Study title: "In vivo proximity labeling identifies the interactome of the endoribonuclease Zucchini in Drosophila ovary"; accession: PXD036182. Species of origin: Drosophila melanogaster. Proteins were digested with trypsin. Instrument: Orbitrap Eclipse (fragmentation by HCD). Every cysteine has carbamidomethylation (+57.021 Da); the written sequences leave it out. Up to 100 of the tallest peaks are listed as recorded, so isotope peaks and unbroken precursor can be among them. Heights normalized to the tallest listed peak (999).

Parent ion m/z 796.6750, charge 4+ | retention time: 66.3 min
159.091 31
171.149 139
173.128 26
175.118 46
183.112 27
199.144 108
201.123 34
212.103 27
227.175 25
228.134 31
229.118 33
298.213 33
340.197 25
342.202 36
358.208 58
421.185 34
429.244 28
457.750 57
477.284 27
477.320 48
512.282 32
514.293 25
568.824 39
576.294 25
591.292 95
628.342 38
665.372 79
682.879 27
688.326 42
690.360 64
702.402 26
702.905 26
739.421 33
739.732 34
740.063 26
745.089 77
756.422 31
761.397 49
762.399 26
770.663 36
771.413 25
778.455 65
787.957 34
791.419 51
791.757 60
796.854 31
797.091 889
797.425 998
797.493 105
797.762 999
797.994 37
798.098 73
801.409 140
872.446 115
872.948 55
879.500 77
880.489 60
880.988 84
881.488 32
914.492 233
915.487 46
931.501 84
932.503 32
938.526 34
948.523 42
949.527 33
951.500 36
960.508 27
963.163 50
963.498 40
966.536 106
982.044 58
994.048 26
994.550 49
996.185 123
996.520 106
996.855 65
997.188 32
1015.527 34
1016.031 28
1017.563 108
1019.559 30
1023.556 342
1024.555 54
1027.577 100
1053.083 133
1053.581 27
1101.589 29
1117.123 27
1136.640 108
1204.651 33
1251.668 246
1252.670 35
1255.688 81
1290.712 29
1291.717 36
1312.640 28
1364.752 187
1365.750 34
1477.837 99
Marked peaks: 171.15 a2 | 173.13 y3^2 | 199.14 b2 | 298.21 b3 | 702.40 y13^2 | 702.91 y13^2 isotope | 778.46 y15-18^2 | 880.49 y17^2 | 880.99 y17^2 isotope | 881.49 y17^2 2nd isotope | 931.50 y8-17 | 932.50 y8-17 isotope | 948.52 y8 | 949.53 y8 isotope | 994.05 y20^2 | 994.55 y20^2 isotope | 1019.56 y9 | 1290.71 y12 | 1291.72 y12 isotope
Peptide call: VVVVEDHYQQGGLGEAVLSALAGERNFVVK (strong, 90%)
Modified residues: none; Molecular formula: C142H227N39O44; Monoisotopic mass: 3182.6724 Da; Error: -0.5 ppm; Cleavages seen: 9 of 29; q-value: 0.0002; Source protein: transketolase (Tkt, Q9VHN7); Residues: 560-589; Organism: Drosophila melanogaster; Measured neutral mass: 3182.671 Da; Stretches of unproven order: V4-Q10, G11-L13, G14-V17, S19-L21, G23-F27, V28-K30